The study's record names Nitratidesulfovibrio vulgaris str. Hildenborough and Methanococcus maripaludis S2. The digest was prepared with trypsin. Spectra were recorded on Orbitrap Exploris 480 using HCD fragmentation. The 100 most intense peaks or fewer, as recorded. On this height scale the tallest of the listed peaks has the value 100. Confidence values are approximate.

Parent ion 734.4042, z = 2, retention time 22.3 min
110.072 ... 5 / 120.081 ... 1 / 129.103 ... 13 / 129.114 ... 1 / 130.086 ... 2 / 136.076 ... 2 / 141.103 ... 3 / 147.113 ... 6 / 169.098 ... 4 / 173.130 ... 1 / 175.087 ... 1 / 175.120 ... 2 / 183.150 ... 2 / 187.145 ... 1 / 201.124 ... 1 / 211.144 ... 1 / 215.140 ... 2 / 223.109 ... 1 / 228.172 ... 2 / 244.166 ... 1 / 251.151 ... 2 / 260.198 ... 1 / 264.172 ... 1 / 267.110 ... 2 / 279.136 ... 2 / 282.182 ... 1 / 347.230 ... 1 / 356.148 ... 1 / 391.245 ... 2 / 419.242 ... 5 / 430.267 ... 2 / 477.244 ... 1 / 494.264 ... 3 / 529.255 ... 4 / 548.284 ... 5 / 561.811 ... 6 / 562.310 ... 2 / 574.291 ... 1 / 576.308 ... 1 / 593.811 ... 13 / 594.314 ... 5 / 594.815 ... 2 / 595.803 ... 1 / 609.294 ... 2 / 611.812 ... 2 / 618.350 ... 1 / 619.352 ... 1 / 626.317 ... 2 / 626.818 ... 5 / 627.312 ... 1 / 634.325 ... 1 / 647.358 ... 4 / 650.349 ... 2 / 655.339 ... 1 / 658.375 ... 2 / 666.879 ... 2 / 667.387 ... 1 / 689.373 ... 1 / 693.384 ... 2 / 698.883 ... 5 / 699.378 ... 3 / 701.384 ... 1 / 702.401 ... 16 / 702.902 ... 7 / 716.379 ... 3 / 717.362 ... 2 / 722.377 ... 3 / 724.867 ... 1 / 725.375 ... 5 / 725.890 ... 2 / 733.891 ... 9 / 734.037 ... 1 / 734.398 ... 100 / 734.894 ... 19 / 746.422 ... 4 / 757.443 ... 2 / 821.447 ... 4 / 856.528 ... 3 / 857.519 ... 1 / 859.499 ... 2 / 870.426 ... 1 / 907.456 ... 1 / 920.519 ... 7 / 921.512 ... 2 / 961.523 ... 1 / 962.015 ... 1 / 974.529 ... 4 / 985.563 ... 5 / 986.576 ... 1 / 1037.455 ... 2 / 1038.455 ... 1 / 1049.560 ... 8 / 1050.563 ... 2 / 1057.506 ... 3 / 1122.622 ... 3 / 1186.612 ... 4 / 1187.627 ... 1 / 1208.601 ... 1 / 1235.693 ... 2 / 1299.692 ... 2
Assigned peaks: y(1) = 147.113; y(2) = 260.198; y(3) = 347.230; y(4) = 494.264; y(5) = 609.294; y(6) = 722.377; y(7) = 821.447; y(8) = 920.519; y(9) = 1049.560; y(10) = 1186.612; y(10)++ = 593.811; y(11) = 1299.692; y(11)++ = 650.349; y(12)++ = 698.883; b(2) = 169.098; b(3) = 282.182; b(4) = 419.242; b(5) = 548.284; b(6) = 647.358; b(7) = 746.422; b(8) = 859.499; b(9) = 974.529; b(11) = 1208.601; y(1)-H2O = 129.103; y(1)-NH3 = 130.086; y(4)-CH4SO = 430.267; y(4)-NH3 = 477.244; y(6)-CH4SO = 658.375; y(7)-CH4SO = 757.443; y(9)-CH4SO = 985.563; y(10)-CH4SO = 1122.622; y(10)-CH4SO++ = 561.811; y(11)-CH4SO++ = 618.350; y(12)-CH4SO++ = 666.879; b(3)-H2O = 264.172; b(11)-H2O++ = 595.803; a(2) = 141.103; a(4) = 391.245; precursor-CH4SO++ = 702.401; precursor-NH3++ = 725.890; precursor++ = 734.398; int. SI-CO = 173.130; int. PL-CO = 183.150; int. SI = 201.124; int. PL = 211.144; int. LH = 251.151; int. HE = 267.110; Imm-H = 110.072; y(10)-CH4SO++ isotope = 562.310; y(10)++ isotope = 594.314; y(10)++ 2nd isotope = 594.815; y(12)++ isotope = 699.378; precursor-CH4SO++ isotope = 702.902; precursor++ isotope = 734.894; y(9) isotope = 1050.563
Likeliest peptide: APLHEVVLDM[+15.9949]SIK (very high)
Mods: oxidation on M10
Elemental formula: C65H110N16O20S
Calculated mass: 1466.7803 Da
Precursor mass error: +9.2 ppm
Explained intensity: 79%
Bonds covered: 12 of 12
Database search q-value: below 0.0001
Observed mass: 1466.794 Da
Order not shown by the fragments: none